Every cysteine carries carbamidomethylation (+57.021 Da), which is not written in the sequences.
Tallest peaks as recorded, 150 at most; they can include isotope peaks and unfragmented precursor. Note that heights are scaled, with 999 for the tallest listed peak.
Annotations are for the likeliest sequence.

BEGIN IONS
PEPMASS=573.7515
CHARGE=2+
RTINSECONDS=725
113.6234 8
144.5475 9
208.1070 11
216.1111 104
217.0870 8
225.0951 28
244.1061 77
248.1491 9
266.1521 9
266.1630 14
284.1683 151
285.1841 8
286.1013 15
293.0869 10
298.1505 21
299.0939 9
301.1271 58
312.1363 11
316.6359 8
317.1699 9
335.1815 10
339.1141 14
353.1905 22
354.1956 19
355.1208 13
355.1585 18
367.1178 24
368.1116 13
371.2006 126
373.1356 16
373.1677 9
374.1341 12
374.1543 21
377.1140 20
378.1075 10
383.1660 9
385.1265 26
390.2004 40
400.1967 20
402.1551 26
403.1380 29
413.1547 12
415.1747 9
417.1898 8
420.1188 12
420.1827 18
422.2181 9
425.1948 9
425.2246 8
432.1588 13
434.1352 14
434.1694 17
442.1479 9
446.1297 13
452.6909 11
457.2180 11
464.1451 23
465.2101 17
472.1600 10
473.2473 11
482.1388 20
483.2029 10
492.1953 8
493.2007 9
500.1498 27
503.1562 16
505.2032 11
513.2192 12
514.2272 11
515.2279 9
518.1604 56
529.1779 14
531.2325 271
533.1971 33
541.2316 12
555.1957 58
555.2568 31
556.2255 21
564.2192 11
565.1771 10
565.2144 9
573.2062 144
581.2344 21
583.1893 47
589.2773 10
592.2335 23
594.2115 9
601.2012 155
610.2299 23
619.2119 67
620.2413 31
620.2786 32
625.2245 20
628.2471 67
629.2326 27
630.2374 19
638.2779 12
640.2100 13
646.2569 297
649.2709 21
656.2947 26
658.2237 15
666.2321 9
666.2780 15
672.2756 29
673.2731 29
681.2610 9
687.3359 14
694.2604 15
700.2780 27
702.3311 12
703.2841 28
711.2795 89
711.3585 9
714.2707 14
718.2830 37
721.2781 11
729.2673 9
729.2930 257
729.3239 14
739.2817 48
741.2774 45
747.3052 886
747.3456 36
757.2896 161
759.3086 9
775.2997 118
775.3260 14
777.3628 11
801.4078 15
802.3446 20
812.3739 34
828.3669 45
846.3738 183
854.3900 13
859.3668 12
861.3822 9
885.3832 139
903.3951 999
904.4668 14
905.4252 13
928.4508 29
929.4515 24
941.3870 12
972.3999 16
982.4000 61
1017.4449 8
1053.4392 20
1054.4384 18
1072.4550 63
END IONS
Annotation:
- 216.1111: a2
- 225.0951: int SH
- 244.1061: b2
- 284.1683: y2
- 301.1271: b3
- 353.1905: y3-H2O
- 367.1178: int CSH-H2O
- 371.2006: y3
- 373.1677: int GVTD
- 374.1543: y6++
- 385.1265: int CSH
- 400.1967: b4
- 415.1747: y7-NH3++
- 464.1451: int TDCS
- 500.1498: int DCSH
- 513.2192: y4-H2O
- 531.2325: y4
- 628.2471: y5-H2O
- 629.2326: y5-NH3
- 630.2374: y5-NH3 isotope
- 646.2569: y5
- 729.2930: y6-H2O
- 747.3052: y6
- 828.3669: y7-H2O
- 846.3738: y7
- 885.3832: y8-H2O
- 903.3951: y8
- 1072.4550: y9-NH3
ID: GWGVTDCSHK
ID confidence: 99%
Other possibilities: none in contention
Modifications: only the fixed ones; Formula: C48H71N15O16S; Monoisotopic mass: 1145.4924 Da; Precursor error: -3.4 ppm; Intensity explained: 59%; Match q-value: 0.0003

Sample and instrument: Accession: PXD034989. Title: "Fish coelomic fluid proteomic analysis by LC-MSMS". The protease used was trypsin. These spectra were measured on timsTOF Pro.